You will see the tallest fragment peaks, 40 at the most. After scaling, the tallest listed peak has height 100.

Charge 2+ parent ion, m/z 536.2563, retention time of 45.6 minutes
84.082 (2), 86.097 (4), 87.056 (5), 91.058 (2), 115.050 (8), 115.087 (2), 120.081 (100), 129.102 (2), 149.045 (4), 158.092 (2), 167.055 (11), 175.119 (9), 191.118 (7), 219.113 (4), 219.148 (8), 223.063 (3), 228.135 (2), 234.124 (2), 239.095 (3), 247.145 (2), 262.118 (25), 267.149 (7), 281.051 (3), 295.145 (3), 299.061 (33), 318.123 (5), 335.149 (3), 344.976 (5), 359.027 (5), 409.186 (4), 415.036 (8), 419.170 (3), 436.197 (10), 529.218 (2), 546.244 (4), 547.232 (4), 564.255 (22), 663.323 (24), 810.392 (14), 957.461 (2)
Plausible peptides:
1. [Carbamyl]-AFFVQTC[Carbamidomethyl]R: 99%
Molecular formula: C47H70N14O13S
Precursor error: +1.2 ppm
Matched intensity: 73%
Measured neutral mass: 1070.498 Da
Ions assigned: [(87.056, "a1"), (115.050, "b1"), (120.081, "imm(F)"), (158.092, "y1-NH3"), (175.119, "y1"), (219.148, "internal-FV-CO"), (228.135, "internal-VQ"), (234.124, "a2"), (247.145, "internal-FV"), (262.118, "b2"), (267.149, "internal-FF-CO"), (295.145, "internal-FF"), (318.123, "y2-NH3"), (335.149, "y2"), (409.186, "b3"), (419.170, "y3-NH3"), (436.197, "y3"), (546.244, "y4-H2O"), (547.232, "y4-NH3"), (564.255, "y4"), (663.323, "y5"), (810.392, "y6"), (957.461, "y7")]

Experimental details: The sample material stems from Homo sapiens. Conditions of this sample: material: lung tissue; clinical group: lung squamous cell carcinoma tumor; method: label-free LC-MS/MS, Q Exactive, basic reversed-phase fractionation; fraction: bRPLC fraction 11. The experiment used HCD for fragmentation.